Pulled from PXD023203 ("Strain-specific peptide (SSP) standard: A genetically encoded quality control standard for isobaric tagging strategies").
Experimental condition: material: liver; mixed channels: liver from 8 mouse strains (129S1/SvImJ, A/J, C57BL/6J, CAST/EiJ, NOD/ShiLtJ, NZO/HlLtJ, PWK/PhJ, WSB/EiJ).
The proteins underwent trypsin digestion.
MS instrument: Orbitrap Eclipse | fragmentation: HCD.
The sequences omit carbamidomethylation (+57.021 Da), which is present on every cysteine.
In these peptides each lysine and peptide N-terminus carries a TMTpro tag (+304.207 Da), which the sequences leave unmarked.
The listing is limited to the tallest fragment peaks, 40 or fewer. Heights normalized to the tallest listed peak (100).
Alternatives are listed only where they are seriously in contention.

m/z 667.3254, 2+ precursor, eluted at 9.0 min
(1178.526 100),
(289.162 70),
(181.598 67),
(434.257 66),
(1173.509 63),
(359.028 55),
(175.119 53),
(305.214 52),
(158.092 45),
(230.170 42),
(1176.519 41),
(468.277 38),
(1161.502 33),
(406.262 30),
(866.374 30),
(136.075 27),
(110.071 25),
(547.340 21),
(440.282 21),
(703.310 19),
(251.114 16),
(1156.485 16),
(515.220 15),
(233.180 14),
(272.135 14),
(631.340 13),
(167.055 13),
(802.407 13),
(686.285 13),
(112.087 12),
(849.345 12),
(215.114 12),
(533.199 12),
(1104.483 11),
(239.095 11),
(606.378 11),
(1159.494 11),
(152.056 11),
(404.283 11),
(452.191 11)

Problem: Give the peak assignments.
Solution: 289.16 (y3), 175.12 (y1), 305.21 (intact tag), 158.09 (y1-NH3), 468.28 (b1), 866.37 (y9), 136.08 (Imm-Y), 440.28 (a1), 703.31 (y8), 515.22 (y5-NH3), 272.14 (y3-NH3), 631.34 (b2), 802.41 (b5), 686.29 (y8-NH3), 112.09 (Imm-R-NH3), 849.35 (y9-NH3), 215.11 (y2-NH3)

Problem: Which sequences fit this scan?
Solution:
- YYGGGNEGGR 99%

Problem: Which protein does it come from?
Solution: Heterogeneous nuclear ribonucleoprotein L (Hnrnpl, Q8R081), residues 47 to 56.